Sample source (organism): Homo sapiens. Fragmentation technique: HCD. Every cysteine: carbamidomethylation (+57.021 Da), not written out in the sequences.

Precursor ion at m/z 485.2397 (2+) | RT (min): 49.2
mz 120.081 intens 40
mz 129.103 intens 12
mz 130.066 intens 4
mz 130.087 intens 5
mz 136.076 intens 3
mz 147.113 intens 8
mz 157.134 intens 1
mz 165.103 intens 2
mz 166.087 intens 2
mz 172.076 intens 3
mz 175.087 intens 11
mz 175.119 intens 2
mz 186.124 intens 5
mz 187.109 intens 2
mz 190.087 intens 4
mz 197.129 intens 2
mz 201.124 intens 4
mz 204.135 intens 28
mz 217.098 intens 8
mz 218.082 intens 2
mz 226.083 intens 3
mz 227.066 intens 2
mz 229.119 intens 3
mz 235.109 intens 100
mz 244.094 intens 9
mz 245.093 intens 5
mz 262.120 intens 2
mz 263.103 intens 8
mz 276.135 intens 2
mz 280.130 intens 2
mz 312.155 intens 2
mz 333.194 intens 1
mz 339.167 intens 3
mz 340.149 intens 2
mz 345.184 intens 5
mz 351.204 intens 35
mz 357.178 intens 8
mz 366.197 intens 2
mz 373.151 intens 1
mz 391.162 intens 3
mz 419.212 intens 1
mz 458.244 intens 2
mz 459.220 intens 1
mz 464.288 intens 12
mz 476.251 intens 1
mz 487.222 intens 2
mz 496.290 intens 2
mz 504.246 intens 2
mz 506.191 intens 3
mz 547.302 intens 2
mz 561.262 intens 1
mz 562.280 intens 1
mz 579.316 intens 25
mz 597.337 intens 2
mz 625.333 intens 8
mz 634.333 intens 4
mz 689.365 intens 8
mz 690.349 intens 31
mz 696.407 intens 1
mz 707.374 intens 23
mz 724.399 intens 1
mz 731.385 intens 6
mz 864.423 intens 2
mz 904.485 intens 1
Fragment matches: y(1) = 147.113, y(2) = 204.135, y(3) = 351.204, y(4) = 464.288, y(5) = 579.316, y(6) = 707.374, b(2) = 263.103, b(3) = 391.162, b(4) = 506.191, y(1)-H2O = 129.103, y(1)-NH3 = 130.087, y(2)-H2O = 186.124, y(2)-NH3 = 187.109, y(3)-H2O = 333.194, y(6)-H2O = 689.365, y(6)-NH3 = 690.349, y(6)-H2O++ = 345.184, y(7)-NH3++ = 419.212, b(2)-H2O = 245.093, b(3)-H2O = 373.151, a(2) = 235.109, internal DI-CO = 201.124, internal DI = 229.119, internal QD = 244.094, internal FQ = 276.135, internal QDI = 357.178, internal FQDI = 504.246, imm(F) = 120.081
Ranked matches:
1. DFQDIFGK: 99%
Chemical formula: C45H64N10O14
Matched intensity: 80%
Source protein: Villin-like protein (VILL, O15195)
Position in protein: 826-833
Taxon: Homo sapiens
Residues whose order the peaks leave open: D1-F2